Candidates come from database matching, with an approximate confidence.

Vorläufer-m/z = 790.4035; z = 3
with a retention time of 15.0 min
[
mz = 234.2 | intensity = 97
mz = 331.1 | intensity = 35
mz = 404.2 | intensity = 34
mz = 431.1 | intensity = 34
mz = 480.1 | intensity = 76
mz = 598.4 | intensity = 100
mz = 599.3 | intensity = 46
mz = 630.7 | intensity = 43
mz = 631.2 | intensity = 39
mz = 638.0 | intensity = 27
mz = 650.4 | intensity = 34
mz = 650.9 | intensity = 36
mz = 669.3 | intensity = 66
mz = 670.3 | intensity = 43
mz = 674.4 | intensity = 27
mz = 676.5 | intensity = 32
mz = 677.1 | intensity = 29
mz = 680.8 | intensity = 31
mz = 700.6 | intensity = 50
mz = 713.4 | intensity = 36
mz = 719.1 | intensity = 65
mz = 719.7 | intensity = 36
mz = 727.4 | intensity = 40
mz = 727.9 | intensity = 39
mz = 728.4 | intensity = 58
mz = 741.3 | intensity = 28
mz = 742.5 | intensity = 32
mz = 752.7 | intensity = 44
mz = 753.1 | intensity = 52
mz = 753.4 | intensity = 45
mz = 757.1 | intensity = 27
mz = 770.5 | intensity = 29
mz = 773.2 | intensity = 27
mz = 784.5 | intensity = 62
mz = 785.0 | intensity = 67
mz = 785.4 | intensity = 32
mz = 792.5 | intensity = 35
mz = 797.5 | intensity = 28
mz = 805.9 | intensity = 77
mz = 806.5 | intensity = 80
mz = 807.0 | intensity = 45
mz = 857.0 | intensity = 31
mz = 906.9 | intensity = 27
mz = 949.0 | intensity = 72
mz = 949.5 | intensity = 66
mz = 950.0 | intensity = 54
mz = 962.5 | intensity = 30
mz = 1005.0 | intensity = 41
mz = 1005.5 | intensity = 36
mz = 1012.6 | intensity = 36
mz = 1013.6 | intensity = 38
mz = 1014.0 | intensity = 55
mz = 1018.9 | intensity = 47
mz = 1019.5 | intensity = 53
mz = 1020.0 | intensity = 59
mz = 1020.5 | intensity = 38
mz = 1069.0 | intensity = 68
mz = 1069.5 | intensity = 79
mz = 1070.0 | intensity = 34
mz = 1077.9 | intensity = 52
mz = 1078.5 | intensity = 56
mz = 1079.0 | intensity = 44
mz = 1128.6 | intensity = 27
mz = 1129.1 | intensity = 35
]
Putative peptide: LTEEGQEKGKEQERPPEAVSK - 99%
PTMs: none; Molecular formula: C99H165N29O38; Theoretical neutral mass: 2368.1870 Da; Precursor mass error: +0.7 ppm; Matched intensity: 21%; Bonds covered: 10 of 20; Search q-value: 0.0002; Species: Homo sapiens; Stretches of unproven order: G5-K8, G9-Q12, E13-R14, P15-E17, S20-K21
Marked peaks:
[
mz = 234.2 | intensity = 97 | ann = y2
mz = 331.1 | intensity = 35 | ann = ?
mz = 404.2 | intensity = 34 | ann = y4
mz = 431.1 | intensity = 34 | ann = ?
mz = 480.1 | intensity = 76 | ann = ?
mz = 598.4 | intensity = 100 | ann = ?
mz = 599.3 | intensity = 46 | ann = ?
mz = 630.7 | intensity = 43 | ann = ?
mz = 631.2 | intensity = 39 | ann = ?
mz = 638.0 | intensity = 27 | ann = ?
mz = 650.4 | intensity = 34 | ann = ?
mz = 650.9 | intensity = 36 | ann = ?
mz = 669.3 | intensity = 66 | ann = ?
mz = 670.3 | intensity = 43 | ann = ?
mz = 674.4 | intensity = 27 | ann = ?
mz = 676.5 | intensity = 32 | ann = ?
mz = 677.1 | intensity = 29 | ann = ?
mz = 680.8 | intensity = 31 | ann = ?
mz = 700.6 | intensity = 50 | ann = ?
mz = 713.4 | intensity = 36 | ann = ?
mz = 719.1 | intensity = 65 | ann = ?
mz = 719.7 | intensity = 36 | ann = ?
mz = 727.4 | intensity = 40 | ann = y7
mz = 727.9 | intensity = 39 | ann = ?
mz = 728.4 | intensity = 58 | ann = y13++
mz = 741.3 | intensity = 28 | ann = ?
mz = 742.5 | intensity = 32 | ann = ?
mz = 752.7 | intensity = 44 | ann = ?
mz = 753.1 | intensity = 52 | ann = ?
mz = 753.4 | intensity = 45 | ann = ?
mz = 757.1 | intensity = 27 | ann = ?
mz = 770.5 | intensity = 29 | ann = b7-NH3
mz = 773.2 | intensity = 27 | ann = ?
mz = 784.5 | intensity = 62 | ann = prec-H2O+++
mz = 785.0 | intensity = 67 | ann = ?
mz = 785.4 | intensity = 32 | ann = ?
mz = 792.5 | intensity = 35 | ann = ?
mz = 797.5 | intensity = 28 | ann = ?
mz = 805.9 | intensity = 77 | ann = ?
mz = 806.5 | intensity = 80 | ann = ?
mz = 807.0 | intensity = 45 | ann = ?
mz = 857.0 | intensity = 31 | ann = ?
mz = 906.9 | intensity = 27 | ann = ?
mz = 949.0 | intensity = 72 | ann = y17++
mz = 949.5 | intensity = 66 | ann = ?
mz = 950.0 | intensity = 54 | ann = ?
mz = 962.5 | intensity = 30 | ann = ?
mz = 1005.0 | intensity = 41 | ann = ?
mz = 1005.5 | intensity = 36 | ann = ?
mz = 1012.6 | intensity = 36 | ann = y9
mz = 1013.6 | intensity = 38 | ann = y18++
mz = 1014.0 | intensity = 55 | ann = ?
mz = 1018.9 | intensity = 47 | ann = ?
mz = 1019.5 | intensity = 53 | ann = b18++
mz = 1020.0 | intensity = 59 | ann = ?
mz = 1020.5 | intensity = 38 | ann = ?
mz = 1069.0 | intensity = 68 | ann = ?
mz = 1069.5 | intensity = 79 | ann = ?
mz = 1070.0 | intensity = 34 | ann = ?
mz = 1077.9 | intensity = 52 | ann = ?
mz = 1078.5 | intensity = 56 | ann = y19++
mz = 1079.0 | intensity = 44 | ann = ?
mz = 1128.6 | intensity = 27 | ann = ?
mz = 1129.1 | intensity = 35 | ann = y20++
]

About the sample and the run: Source species: Homo sapiens. The sample: strain: HEK293A; material: cells; genotype: co-transfected NTD-RRP1B and CTD-PP1g split TurboID; treatment: biotin labeling; time: 4 h biotin labeling; extract: streptavidin affinity purification, on-bead digestion. enzyme=trypsin. MS2 spectra: HCD, acquired on LTQ Orbitrap. Low-resolution MS/MS; allow 0.5 m/z on fragment masses.